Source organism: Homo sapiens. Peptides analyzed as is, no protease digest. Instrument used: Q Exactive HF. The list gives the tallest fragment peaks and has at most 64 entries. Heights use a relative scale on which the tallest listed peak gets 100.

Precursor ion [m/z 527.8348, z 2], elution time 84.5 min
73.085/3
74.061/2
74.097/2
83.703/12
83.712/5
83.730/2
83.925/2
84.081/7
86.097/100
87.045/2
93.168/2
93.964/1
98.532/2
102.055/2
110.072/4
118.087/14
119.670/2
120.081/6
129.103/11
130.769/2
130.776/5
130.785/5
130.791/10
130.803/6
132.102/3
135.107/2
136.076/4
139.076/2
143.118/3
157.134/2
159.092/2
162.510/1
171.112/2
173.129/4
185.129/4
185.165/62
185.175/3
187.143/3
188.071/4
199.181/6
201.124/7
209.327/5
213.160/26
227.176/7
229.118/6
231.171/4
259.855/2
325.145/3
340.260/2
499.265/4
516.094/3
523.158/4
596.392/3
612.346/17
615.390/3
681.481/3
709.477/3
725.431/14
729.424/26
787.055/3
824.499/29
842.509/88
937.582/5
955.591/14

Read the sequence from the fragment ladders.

In neutral form, the 2+ precursor at m/z 527.8348 has a mass of 1053.655 Da.

Take water plus a proton (19.018) as the start and read the y series from the C-terminus:
y1 118.087: +99.069 = V
y2 231.171: +113.084 = L/I
y(n) 615.390: +384.219 = an unassigned stretch
y(n) 729.424: +114.034 = N
y(n) 842.509: +113.085 = L/I
y(n) 955.591: +113.082 = L/I
Difference between MH+ and the last y ion: 99.07 = V

Series: b; read from: N-terminus; start: a proton (1.007):
b2 213.160: +212.153 = a gap consistent with L/I + V
b(n) 596.392: +383.232 = an unassigned stretch
b(n) 709.477: +113.085 = L/I
b(n) 824.499: +115.022 = D
b(n) 937.582: +113.083 = L/I
Mass difference, last b ion to MH+ minus H2O: 99.07 = V

Across the two ladders, b 596.392 to the complement of y 615.390: 156.11 = R

The peptide that matches is VLINRIDLV, with a calculated mass of 1053.655 Da. These steps cannot tell L from I.

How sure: 0.99
Labelled peaks: 86.097 -> imm(L/I), 118.087 -> y1, 185.165 -> a2, 199.181 -> int. LI-CO, 201.124 -> int. ID-CO, 213.160 -> b2, 227.176 -> int. LI, 229.118 -> int. ID, 231.171 -> y2, 499.265 -> int. NRID, 596.392 -> b5, 615.390 -> y5, 681.481 -> a6, 709.477 -> b6, 729.424 -> y6, 824.499 -> b7, 842.509 -> y7, 937.582 -> b8, 955.591 -> y8